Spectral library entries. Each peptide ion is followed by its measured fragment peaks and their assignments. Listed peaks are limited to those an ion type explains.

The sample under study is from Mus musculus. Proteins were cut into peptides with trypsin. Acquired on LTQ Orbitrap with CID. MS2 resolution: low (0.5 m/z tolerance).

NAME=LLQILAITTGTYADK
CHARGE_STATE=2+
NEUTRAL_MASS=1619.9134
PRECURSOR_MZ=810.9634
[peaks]
333.4:16% y3
468.4:13% b4
496.5:23% y4
581.7:12% b5
597.4:35% y5
598.4:12% y5 13C
652.5:47% b6
653.6:13% b6 13C
654.5:100% y6
655.4:30% y6 13C
737.5:14% y7-H2O
755.5:66% y7
756.6:21% y7 13C
765.7:46% b7
856.5:88% y8
857.5:32% y8 13C
866.7:22% b8
949.7:45% b9-H2O
967.8:19% b9
969.6:33% y9
1040.7:63% y10
1041.7:48% y10 13C
1125.9:14% b11
1153.7:23% y11
1266.8:17% y12
1267.8:9% y12 13C
1270.8:22% b12-H2O
1271.7:9% b12-H2O 13C
1360.0:14% b13
$$$$
Match probability: 99%

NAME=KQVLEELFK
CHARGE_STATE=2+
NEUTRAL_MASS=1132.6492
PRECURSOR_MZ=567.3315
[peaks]
239.2:8% b2-H2O
240.2:11% b2-NH3
294.3:9% y2
356.2:7% b3
407.3:16% y3
469.5:14% b4
494.6:46% b8++ or y8-H2O++
536.4:29% y4
537.3:6% y4 13C
598.5:9% b5
665.4:25% y5
666.5:9% y5 13C
727.6:15% b6
778.5:52% y6
779.6:26% y6 13C
840.6:18% b7
877.6:94% y7
878.5:49% y7 13C
987.6:32% b8
988.6:34% y8-NH3
989.6:15% y8-NH3 13C
1005.7:100% y8
1006.6:57% y8 13C
$$$$
Match probability: 99%

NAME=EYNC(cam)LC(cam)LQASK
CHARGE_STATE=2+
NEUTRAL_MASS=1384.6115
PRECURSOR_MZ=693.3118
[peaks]
234.2:13% y2
305.3:25% y3
389.3:13% b3-H2O
416.3:11% y4-NH3
433.3:39% y4
434.4:10% y4 13C
546.4:58% y5
547.4:73% y9++
549.2:29% b4-H2O
662.4:26% b5-H2O
680.4:23% b5
681.5:12% b5 13C
706.5:100% y6
707.4:31% y6 13C
819.6:41% y7
820.5:18% y7 13C
935.5:18% b7-H2O
953.5:12% b7
979.5:23% y8
980.6:12% y8 13C
1081.5:11% b8
1082.5:8% b8 13C
1093.6:10% y9
1134.5:14% b9-H2O
1221.5:13% b10-H2O
$$$$
Match probability: 99%

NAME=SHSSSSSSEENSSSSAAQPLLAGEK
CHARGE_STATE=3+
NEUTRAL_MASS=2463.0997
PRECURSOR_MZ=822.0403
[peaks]
333.3:5% y3
404.3:13% y4
517.2:13% y5
630.5:6% y6
647.4:9% b13++
727.5:100% y7
728.5:28% y7 13C
734.2:8% b15++
761.1:45% b16-H2O++
769.8:24% b16++
796.6:41% b17-H2O++
805.6:69% b17++
855.6:45% y8
856.5:14% y8 13C
860.6:36% b18-H2O++
869.6:84% b18++
876.4:4% b9
926.6:68% y9
927.6:15% y9 13C
974.7:13% b20++
997.7:9% y10
1005.5:6% b10
1031.2:31% b21++
1066.7:25% b22++ or y11-H2O
1084.6:19% y11
1119.5:9% b11
1171.7:7% y12
1206.5:4% b12
1293.6:6% b13
$$$$
Match probability: 99%

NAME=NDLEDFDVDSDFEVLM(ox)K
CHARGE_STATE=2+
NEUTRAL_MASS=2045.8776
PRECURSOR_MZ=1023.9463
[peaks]
343.3:8% b3
407.3:14% y3
472.2:9% b4
506.4:18% y4
569.3:9% b5-H2O
587.4:10% b5
635.5:12% y5
734.4:21% b6
832.5:8% b7-NH3
849.5:20% b7
850.5:10% b7 13C
897.5:20% y7
930.5:10% b8-H2O
931.5:22% b8-NH3
932.5:9% b8-NH3 13C
948.4:44% b8
949.5:26% b8 13C
967.0:10% y16++
984.4:49% y8
985.5:25% y8 13C
1014.8:9% prec-H2O++
1063.6:9% b9
1081.5:12% y9-H2O
1099.6:100% y9
1100.6:51% y9 13C
1122.6:8% a10
1150.6:9% b10
1198.6:42% y10
1199.7:18% y10 13C
1265.5:9% b11
1313.6:69% y11
1314.6:46% y11 13C
1460.8:21% y12
1461.8:15% y12 13C
1541.6:25% b13
1542.6:9% b13 13C
1575.7:26% y13
1576.8:25% y13 13C
1640.7:23% b14
1641.8:19% b14 13C
1704.8:13% y14
1753.7:14% b15
$$$$
Match probability: 99%